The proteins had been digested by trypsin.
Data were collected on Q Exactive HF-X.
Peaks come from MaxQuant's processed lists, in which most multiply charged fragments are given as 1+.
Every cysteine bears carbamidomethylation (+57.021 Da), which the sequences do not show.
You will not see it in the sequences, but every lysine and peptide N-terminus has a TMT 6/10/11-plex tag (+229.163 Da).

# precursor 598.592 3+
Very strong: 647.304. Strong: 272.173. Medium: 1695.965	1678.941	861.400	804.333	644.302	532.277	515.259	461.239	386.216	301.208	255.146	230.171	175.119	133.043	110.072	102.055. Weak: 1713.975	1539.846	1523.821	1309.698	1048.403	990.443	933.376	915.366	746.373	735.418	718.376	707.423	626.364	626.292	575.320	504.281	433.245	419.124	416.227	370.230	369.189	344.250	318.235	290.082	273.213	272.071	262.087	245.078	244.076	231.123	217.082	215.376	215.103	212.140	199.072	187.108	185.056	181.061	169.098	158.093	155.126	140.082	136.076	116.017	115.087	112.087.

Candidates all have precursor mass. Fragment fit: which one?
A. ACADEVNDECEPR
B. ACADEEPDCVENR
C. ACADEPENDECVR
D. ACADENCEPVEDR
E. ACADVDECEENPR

Candidate E, ACADVDECEENPR.

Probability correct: 99%
Fragment assignments: b4 at 647.304, y2 at 272.173, tag ion at 230.171, b6 at 861.400, b2 at 461.239, y5 at 644.302, y4 at 515.259, y1 at 175.119, y2-17 at 255.146, y6 at 804.333, b3 at 532.277, y3 at 386.216, Imm-E at 102.055, Imm-C(cam) at 133.043, b1 at 301.208, b5 at 746.373, y7 at 933.376, y8 at 1048.403, internal DE at 245.078, y3-17 at 369.189, internal DV at 215.103, y7-18 at 915.366, internal EC at 290.082, a3 at 504.281, b7 at 990.443, internal EC-28 at 262.087, y5-18 at 626.292, internal DV-28 at 187.108, a2 at 433.245, a1 at 273.213, internal EC-18 at 272.071, Imm-R-17 at 112.087, internal DE-28 at 217.082, y1-17 at 158.093, a5 at 718.376, internal ECE at 419.124